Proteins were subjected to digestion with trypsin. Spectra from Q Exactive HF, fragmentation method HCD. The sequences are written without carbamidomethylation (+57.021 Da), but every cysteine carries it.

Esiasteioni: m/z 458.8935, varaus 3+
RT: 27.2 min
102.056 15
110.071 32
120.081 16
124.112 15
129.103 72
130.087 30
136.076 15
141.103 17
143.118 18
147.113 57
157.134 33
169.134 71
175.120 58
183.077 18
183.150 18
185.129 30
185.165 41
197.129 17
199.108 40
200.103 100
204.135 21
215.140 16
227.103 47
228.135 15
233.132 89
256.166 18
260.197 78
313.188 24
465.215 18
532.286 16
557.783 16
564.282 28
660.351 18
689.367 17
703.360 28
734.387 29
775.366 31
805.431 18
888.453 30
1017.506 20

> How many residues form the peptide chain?
It has 11 residues.

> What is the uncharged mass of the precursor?
1373.659 Da, the result of (m/z minus 1.00728) times 3.

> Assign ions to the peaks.
175.12 (y1), 532.29 (y4), 660.35 (y5), 775.37 (y6), 888.45 (y7), 1017.51 (y8), 557.78 (y9^2), 197.13 (b2-CH4SO), 233.13 (a2), 102.06 (imm E)

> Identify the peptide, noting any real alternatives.
M(+15.99)LPEIDQNKDR
Confidence: confident

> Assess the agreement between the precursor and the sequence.
theoretical_mz=458.8942; error=-1.6 ppm.

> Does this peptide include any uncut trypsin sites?
Yes: after K9 (1 in all).